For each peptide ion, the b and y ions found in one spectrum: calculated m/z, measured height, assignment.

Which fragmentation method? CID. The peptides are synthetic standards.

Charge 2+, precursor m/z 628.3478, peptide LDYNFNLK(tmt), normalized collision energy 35
229.118[2%][b2] 375.739[8%][y4++] 376.276[100%][y1] 392.182[3%][b3] 432.761[4%][y5++]
489.360[49%][y2] 506.225[18%][b4] 514.292[29%][y6++] 571.806[11%][y7++] 603.403[58%][y3]
653.293[17%][b5] 750.471[26%][y4] 767.336[35%][b6] 864.514[41%][y5] 880.420[20%][b7]
1027.577[7%][y6]

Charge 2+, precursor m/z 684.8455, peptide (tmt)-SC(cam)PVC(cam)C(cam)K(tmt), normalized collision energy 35
317.202[22%][b1] 376.276[27%][y1] 446.733[5%][y5++] 477.233[46%][b2] 526.748[8%][y6++]
536.306[14%][y2] 673.354[16%][b4] 696.337[24%][y3] 795.405[3%][y4] 833.385[11%][b5]
892.458[100%][y5] 993.415[11%][b6] 1052.489[32%][y6]

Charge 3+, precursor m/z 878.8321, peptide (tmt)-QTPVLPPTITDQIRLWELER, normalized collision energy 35
358.229[18%][b1] 417.246[10%][y3] 459.276[20%][b2] 501.280[1%][y7++] 546.288[2%][y4]
556.329[1%][b3] 557.822[3%][y8++] 621.851[44%][y9++] 655.398[20%][b4] 679.365[3%][y10++]
729.889[3%][y11++] 732.367[7%][y5] 768.482[46%][b5] 786.431[4%][y12++] 836.954[6%][y13++]
845.452[14%][y6] 865.534[14%][b6] 885.481[2%][y14++] 895.522[6%][b14++] 934.007[46%][y15++]
952.064[2%][b15++] 990.549[11%][y16++] 1001.553[2%][y7] 1040.083[4%][y17++] 1045.104[2%][b16++]
1063.635[2%][b8] 1088.610[100%][y18++] 1109.625[23%][b17++] 1114.637[1%][y8] 1139.134[40%][y19++]
1166.167[3%][b18++] 1176.719[1%][b9] 1230.689[16%][b19++] 1242.695[8%][y9] 1392.794[7%][b11]

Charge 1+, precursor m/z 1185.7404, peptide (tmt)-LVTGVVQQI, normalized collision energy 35
343.254[6%][b1] 442.323[19%][b2] 543.370[21%][b3] 600.392[43%][b4] 699.460[100%][b5]
744.425[3%][y7] 798.529[96%][b6] 843.493[3%][y8] 926.587[82%][b7] 1054.646[90%][b8]